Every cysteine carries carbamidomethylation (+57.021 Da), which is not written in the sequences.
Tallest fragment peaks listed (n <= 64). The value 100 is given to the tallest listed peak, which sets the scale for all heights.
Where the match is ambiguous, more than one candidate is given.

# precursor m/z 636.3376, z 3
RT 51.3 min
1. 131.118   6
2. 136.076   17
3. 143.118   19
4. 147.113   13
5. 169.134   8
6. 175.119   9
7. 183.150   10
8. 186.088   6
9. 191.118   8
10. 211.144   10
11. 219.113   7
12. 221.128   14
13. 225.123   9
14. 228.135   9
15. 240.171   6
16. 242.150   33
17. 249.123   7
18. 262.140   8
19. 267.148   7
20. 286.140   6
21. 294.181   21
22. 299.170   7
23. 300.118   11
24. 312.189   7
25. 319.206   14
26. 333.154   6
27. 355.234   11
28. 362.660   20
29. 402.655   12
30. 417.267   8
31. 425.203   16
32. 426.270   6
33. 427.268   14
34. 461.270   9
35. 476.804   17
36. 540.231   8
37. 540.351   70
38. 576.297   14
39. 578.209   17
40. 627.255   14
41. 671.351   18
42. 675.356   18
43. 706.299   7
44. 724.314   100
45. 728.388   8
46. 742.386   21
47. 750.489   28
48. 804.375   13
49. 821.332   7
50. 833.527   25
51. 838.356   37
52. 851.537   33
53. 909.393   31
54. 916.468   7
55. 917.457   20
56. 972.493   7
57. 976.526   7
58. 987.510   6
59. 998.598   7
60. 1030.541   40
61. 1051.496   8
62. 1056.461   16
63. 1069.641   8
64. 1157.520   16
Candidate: KQGILPLTFANPSDYDK (99%)
Modifications: none; Theoretical neutral mass: 1905.9836 Da; Mass error: +3.8 ppm; Protein: Aconitate hydratase, mitochondrial (PSYICH_LOCUS15597, A0A9P0GMS2); Position in protein: 707-723
Assigned peaks:
| m/z | ion |
|---|---|
| 724.31 | y6 |
| 540.35 | b5 |
| 838.36 | y7 |
| 851.54 | b8 |
| 909.39 | y8 |
| 750.49 | b7 |
| 833.53 | b8-H2O |
| 362.66 | y6++ |
| 578.21 | int PSDYD |
| 136.08 | imm. Y |
| 1056.46 | y9 |
| 1157.52 | y10 |
| 425.20 | y3 |
| 427.27 | b4 |
| 221.13 | int TF-CO |
| 627.26 | y5 |
| 319.21 | b6++ |
| 147.11 | y1 |
| 300.12 | int PSD |
| 211.14 | int LP |
| 183.15 | int LP-CO |
| 1069.64 | b10 |
| 540.23 | y4 |
| 262.14 | y2 |
| 417.27 | b8-H2O++ |
| 191.12 | int FA-CO |
| 998.60 | b9 |
| 249.12 | int TF |
| 706.30 | y6-H2O |
| 299.17 | int QGI |
| 219.11 | int FA |
| 821.33 | y7-NH3 |
| 426.27 | b8++ |
| 333.15 | int FAN |
| 186.09 | int QG |

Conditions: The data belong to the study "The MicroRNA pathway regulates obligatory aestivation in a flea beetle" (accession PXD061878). Origin (species): Psylliodes chrysocephalus. Conditions of this sample: material: whole body, adult females (pool of 4). Enzyme used for proteolysis: trypsin. Spectra from Q Exactive, fragmentation method HCD.